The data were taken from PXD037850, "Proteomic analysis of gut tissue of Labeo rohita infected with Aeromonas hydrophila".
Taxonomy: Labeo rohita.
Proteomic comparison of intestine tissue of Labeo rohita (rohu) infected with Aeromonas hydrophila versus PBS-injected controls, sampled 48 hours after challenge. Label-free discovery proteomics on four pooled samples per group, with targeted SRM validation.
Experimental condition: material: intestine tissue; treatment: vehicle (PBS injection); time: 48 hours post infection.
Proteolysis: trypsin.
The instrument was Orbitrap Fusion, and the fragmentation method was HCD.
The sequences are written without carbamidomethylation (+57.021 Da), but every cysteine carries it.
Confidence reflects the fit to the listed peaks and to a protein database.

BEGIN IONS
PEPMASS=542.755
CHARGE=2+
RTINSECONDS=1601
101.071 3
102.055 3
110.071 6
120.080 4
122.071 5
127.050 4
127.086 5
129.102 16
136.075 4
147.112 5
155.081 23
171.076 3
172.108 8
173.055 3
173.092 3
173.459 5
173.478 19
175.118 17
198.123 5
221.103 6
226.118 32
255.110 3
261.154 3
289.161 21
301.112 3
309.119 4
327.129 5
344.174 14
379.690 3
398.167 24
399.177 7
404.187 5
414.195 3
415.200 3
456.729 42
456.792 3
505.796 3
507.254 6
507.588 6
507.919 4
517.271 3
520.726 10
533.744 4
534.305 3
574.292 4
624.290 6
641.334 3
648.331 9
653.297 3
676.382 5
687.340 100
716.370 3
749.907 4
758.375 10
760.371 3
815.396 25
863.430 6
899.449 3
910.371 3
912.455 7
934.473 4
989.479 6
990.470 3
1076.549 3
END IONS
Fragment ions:
| m/z | ion |
|---|---|
| 127.086 | PG-CO internal |
| 155.081 | PG internal |
| 171.076 | P[+15.9949]G internal |
| 173.055 | b2 |
| 175.118 | y1 |
| 226.118 | PGA internal |
| 289.161 | y2 |
| 309.119 | b4-H2O |
| 327.129 | b4 |
| 344.174 | y6(2+) |
| 379.690 | y7(2+) |
| 398.167 | b5 |
| 404.187 | y3 |
| 456.729 | y9(2+) |
| 517.271 | y4 |
| 533.744 | parent-H2O(2+) |
| 574.292 | y5 |
| 687.340 | y6 |
| 758.375 | y7 |
| 815.396 | y8 |
| 912.455 | y9 |
Proposed sequence: GDPGAP[+15.9949]GIDNR
Match confidence: highly likely
Other candidates: nothing close
Intensity explained: 62%; Bonds covered: 9 of 10; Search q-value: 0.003; Measured neutral mass: 1083.495 Da